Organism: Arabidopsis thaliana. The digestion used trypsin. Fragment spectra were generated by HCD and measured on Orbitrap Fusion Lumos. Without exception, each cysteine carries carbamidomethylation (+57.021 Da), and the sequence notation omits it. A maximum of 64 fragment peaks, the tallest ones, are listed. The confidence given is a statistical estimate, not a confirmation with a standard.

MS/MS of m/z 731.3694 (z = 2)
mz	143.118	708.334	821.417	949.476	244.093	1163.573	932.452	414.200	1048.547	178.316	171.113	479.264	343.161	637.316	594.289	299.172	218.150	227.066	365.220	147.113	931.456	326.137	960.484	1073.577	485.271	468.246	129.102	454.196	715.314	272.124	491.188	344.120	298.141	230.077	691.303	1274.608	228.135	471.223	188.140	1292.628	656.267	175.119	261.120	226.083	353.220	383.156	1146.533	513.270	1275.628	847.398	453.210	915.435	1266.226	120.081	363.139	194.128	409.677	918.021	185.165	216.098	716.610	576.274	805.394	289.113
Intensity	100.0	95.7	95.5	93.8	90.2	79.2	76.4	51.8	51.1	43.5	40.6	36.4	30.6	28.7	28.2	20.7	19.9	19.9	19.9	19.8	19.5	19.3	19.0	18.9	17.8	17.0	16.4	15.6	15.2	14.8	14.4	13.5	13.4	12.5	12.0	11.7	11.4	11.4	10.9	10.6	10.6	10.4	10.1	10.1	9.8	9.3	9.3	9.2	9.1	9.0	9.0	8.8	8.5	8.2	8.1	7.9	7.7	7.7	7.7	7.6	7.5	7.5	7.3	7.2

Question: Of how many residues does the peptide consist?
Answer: The peptide has 13 residues.

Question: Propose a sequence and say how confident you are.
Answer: {"GLQDVQINDNFAK": "very strong"}

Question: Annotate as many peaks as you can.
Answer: immonium F (120.081), y1-H2O (129.102), a2 (143.118), y1 (147.113), b2 (171.113), QD-CO internal (216.098), y2 (218.150), VQ internal (228.135), ND internal (230.077), QD internal (244.093), b3 (299.172), QDV internal (343.161), NDN internal (344.120), y3 (365.220), b4 (414.200), QDVQ internal (471.223), y4 (479.264), a5 (485.271), NDNF internal (491.188), b5 (513.270), y5-H2O (576.274), y5 (594.289), y11-H2O 2+ (637.316), y6-NH3 (691.303), y6 (708.334), y7 (821.417), y8-H2O (931.456), y8-NH3 (932.452), y8 (949.476), y9 (1048.547), y10-NH3 (1146.533), y10 (1163.573), y11-NH3 (1274.608)